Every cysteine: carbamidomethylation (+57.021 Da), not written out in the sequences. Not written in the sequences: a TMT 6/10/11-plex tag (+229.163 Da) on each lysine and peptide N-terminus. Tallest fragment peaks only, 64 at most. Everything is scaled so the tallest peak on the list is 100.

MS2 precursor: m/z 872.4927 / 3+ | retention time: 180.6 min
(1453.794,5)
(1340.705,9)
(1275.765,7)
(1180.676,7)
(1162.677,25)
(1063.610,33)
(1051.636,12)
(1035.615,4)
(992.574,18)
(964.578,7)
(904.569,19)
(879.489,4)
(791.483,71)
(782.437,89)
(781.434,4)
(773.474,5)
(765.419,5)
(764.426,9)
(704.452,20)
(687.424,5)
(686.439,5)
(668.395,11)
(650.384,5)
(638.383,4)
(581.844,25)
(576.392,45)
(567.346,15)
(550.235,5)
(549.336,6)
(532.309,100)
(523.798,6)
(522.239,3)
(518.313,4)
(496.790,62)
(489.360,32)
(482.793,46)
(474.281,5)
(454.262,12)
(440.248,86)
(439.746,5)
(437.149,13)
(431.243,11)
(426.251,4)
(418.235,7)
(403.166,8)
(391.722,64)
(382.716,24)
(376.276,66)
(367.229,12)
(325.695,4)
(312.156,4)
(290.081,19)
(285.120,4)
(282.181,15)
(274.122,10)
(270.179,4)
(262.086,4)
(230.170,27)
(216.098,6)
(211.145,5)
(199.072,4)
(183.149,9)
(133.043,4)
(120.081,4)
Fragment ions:
376.276	y1 +K
489.360	y2 +I
576.392	y3 +S
704.452	y4 +Q
791.483	y5 +S
904.569	y6 +I
1051.636	y7 +F
1180.676	y8 +E
1340.705	y9 +C
1453.794	y10 +L
367.229	b1 +H
454.262	b2 +S
567.346	b3 +I
668.395	b4 +T
782.437	b5 +N
391.722	b5(2+)
879.489	b6 +P
440.248	b6(2+)
992.574	b7 +L
496.790	b7(2+)
1063.610	b8 +A
532.309	b8(2+)
1162.677	b9 +V
581.844	b9(2+)
1275.765	b10 +L
638.383	b10(2+)
686.439	y4-H2O
687.424	y4-NH3
773.474	y5-H2O
549.336	b3-H2O
650.384	b4-H2O
325.695	b4-H2O(2+)
764.426	b5-H2O
382.716	b5-H2O(2+)
431.243	b6-H2O(2+)
523.798	b8-NH3(2+)
964.578	a7
1035.615	a8
183.149	int(PL-CO)
211.145	int(PL)
216.098	int(TN)
262.086	int(CE-CO)
274.122	int(LC)
282.181	int(PLA)
290.081	int(CE)
403.166	int(LCE)
437.149	int(CEF)
550.235	int(LCEF)
120.081	imm F
133.043	imm C(cam)
230.170	cleaved tag
Likeliest peptide: HSITNPLAVLCEFISQSIK
ID confidence: near certain
Modified residues: only the fixed ones; Elemental formula: C112[13C]8H197N27[15N]2O33S; Monoisotopic mass: 2614.4558 Da; Precursor error: +0.2 ppm; Cleavages seen: 18 of 18; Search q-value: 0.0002; Organism: Homo sapiens; Precursor neutral mass: 2614.456 Da; Residues the ladder does not order: none

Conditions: Sample species: Homo sapiens. Recorded for this sample: material: lung tissue; clinical group: never-smoker lung adenocarcinoma without EGFR or ALK alteration; extract: tryptic peptides, high-pH reversed-phase fraction, global proteome; fraction: 10. The protein sample was treated with trypsin for digestion. MS instrument: Q Exactive | fragmentation: HCD.